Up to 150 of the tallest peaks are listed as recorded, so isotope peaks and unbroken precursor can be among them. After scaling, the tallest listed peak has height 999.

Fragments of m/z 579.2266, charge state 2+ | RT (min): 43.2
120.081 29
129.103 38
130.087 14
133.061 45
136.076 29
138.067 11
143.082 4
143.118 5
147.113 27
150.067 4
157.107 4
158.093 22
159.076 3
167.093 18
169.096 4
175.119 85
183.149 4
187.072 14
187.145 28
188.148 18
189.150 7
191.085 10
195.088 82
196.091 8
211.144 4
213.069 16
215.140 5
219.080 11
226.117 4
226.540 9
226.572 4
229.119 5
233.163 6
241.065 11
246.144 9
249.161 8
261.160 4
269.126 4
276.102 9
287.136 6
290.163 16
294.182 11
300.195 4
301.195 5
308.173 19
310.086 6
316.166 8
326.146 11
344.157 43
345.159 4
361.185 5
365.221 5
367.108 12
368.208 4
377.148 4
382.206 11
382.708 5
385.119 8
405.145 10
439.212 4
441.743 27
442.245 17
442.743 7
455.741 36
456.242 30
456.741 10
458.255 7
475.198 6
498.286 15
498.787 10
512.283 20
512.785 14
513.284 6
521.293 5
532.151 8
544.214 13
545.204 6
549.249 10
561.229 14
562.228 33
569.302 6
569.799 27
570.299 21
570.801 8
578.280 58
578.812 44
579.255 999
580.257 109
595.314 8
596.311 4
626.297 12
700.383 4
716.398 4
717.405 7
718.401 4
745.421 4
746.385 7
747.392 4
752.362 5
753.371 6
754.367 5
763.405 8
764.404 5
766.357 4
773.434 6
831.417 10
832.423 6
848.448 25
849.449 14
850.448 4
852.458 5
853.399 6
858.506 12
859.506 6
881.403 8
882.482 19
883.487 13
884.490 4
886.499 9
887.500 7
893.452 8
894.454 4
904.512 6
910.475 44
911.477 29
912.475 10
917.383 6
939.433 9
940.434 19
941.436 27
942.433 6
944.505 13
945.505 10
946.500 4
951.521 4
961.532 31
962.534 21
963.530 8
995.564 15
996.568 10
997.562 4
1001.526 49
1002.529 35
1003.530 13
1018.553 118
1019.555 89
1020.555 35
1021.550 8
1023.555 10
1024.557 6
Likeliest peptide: C[+39.9949]PSGM[+15.9949]C[+57.0215]TAFK
Confidence: tentative
Observed mass: 1156.439 Da
Explained peaks: y1-H2O (129.10); Imm-F (120.08); y1 (147.11); a2 (213.07); y1-NH3 (130.09); b4-H2O (367.11); y5 (626.30); y2 (294.18); b2 (241.07); b5 (532.15); b4 (385.12); y8 (917.38); b3-H2O (310.09); y3 (365.22); y7-CH4SO (766.36)

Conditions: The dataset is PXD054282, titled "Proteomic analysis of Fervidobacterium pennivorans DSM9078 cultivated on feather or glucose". Biological source: Fervidobacterium pennivorans DSM 9078. Conditions of this sample: strain: DSM 9078; genome: CP003260. Proteins were proteolysed with trypsin. Instrument of acquisition: Orbitrap Exploris 480.